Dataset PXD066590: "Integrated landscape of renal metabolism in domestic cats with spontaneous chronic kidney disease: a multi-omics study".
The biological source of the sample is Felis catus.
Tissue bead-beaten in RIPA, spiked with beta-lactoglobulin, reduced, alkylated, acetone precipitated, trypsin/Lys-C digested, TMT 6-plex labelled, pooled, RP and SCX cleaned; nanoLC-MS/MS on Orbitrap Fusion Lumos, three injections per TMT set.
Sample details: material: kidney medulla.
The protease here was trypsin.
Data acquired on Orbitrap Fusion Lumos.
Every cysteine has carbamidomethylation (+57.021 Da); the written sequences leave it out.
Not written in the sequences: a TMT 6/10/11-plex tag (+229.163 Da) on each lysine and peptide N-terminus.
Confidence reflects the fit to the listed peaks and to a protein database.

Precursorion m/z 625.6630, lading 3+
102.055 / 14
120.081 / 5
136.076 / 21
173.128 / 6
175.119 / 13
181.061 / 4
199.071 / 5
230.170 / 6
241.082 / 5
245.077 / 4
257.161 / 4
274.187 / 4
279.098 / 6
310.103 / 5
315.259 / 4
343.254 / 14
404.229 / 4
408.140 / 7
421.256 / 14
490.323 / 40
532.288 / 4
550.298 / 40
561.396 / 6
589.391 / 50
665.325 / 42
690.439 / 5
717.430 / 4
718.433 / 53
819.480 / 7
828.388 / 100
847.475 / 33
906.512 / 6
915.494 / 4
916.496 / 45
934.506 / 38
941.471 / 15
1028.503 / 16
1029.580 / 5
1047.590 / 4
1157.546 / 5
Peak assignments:
175.119  y1
274.187  y2
421.256  y3
550.298  y4
665.325  y5
828.388  y6
941.471  y7
1028.503  y8
1157.546  y9
343.254  b1
490.323  b2
589.391  b3
718.433  b4
847.475  b5
934.506  b6
1047.590  b7
257.161  y2-NH3
404.229  y3-NH3
532.288  y4-H2O
916.496  b6-H2O
1029.580  b7-H2O
315.259  a1
561.396  a3
690.439  a4
819.480  a5
906.512  a6
245.077  int. DE
279.098  int. YD
408.140  int. YDE
102.055  immonium E
120.081  immonium F
136.076  immonium Y
230.170  whole tag
Potential peptides:
1) LFVEESIYDEFVR - 0.99
Formula: C85[13C]4H132N17[15N]O26
Theoretical neutral mass: 1873.9665 Da
Precursor error: +0.4 ppm
Intensity explained: 95%
Bonds covered: 12 of 12
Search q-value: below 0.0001
Protein's organism: Felis catus
Observed mass: 1873.967 Da